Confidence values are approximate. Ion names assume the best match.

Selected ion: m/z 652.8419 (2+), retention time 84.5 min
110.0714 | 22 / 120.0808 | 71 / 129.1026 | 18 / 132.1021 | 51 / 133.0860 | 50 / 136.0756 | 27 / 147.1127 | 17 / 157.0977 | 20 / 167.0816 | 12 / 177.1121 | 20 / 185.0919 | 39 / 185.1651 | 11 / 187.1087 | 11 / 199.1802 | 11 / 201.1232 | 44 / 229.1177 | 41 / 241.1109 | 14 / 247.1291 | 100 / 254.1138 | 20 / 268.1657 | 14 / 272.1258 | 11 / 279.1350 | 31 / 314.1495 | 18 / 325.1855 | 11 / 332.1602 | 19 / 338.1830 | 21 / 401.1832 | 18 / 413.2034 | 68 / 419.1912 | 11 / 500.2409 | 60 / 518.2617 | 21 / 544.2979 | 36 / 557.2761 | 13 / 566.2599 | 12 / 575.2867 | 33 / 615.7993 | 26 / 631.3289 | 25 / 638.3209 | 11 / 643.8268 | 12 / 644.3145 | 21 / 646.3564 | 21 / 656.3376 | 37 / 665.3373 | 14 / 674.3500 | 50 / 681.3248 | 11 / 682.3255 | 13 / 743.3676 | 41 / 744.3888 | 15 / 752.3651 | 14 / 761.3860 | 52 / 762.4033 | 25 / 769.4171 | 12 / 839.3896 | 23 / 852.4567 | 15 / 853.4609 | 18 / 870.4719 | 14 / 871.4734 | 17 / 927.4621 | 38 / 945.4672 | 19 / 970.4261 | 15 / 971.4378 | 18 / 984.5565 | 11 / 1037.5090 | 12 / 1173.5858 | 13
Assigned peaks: 120.0808 is immonium F, 132.1021 is y1, 157.0977 is a2, 167.0816 is b2-H2O, 185.0919 is b2, 187.1087 is internal-SV, 201.1232 is internal-SL, 229.1177 is y2-H2O, 247.1291 is y2, 254.1138 is internal-SPS-H2O, 272.1258 is internal-SPS, 314.1495 is b3-H2O, 332.1602 is b3, 401.1832 is b4-H2O, 413.2034 is internal-PSLD, 419.1912 is b4, 518.2617 is b5, 544.2979 is y5, 557.2761 is b6-H2O, 575.2867 is b6, 631.3289 is y6, 646.3564 is a7, 656.3376 is b7-H2O, 674.3500 is b7, 743.3676 is b8-H2O, 761.3860 is b8, 769.4171 is y8-H2O, 927.4621 is b10-H2O, 945.4672 is b10, 1173.5858 is b12
Best match: SPFSVGVSPSLDL
Confidence: 99%
Modifications: none
Formula: C59H93N13O20
Calculated monoisotopic mass: 1303.6660 Da
Mass error: +2.5 ppm
Explained intensity: 60%
Bond coverage: 10 of 12
Peptide ends: one end was not made by the enzyme
Stretches of unproven order: S1-P2, P9-S10

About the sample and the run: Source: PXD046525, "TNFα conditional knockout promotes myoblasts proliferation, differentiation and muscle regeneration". The analysed material came from Mus musculus. Sample details: material: primary myoblasts; genotype: floxed control (Tnf flox); time: 2 days differentiation; extract: nuclear protein fraction. Digestion was done with trypsin. The fragmentation method was HCD, and the measurements were made on Orbitrap Exploris 480.